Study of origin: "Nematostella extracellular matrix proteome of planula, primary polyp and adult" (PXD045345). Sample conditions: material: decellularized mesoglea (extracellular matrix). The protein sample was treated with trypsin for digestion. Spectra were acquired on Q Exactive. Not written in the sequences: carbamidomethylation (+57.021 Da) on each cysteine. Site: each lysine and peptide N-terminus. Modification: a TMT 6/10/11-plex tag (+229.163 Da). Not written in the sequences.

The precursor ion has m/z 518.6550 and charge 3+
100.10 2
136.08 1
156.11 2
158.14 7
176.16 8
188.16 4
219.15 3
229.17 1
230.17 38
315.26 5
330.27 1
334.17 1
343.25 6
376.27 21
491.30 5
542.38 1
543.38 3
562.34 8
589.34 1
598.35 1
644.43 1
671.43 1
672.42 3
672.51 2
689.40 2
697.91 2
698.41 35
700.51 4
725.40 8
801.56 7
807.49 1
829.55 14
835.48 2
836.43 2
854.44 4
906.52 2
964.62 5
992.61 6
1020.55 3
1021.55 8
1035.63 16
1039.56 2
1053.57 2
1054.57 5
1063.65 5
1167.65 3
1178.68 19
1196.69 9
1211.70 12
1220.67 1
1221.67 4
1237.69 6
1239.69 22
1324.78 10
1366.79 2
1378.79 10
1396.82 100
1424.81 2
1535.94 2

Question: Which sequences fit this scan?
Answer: IKEYADK
Probability: 99%

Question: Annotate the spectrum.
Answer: 376.27 [y1+ +K], 491.30 [y2+ +D], 562.34 [y3+ +A], 725.40 [y4+ +Y], 854.44 [y5+ +E], 1211.70 [y6+ +K], 343.25 [b1+ +I], 700.51 [b2+ +K], 829.55 [b3+ +E], 992.61 [b4+ +Y], 1063.65 [b5+ +A], 1178.68 [b6+ +D], 836.43 [y5-H2O+], 315.26 [a1+], 672.51 [a2+], 801.56 [a3+], 964.62 [a4+], 136.08 [imm(Y)], 230.17 [whole tag]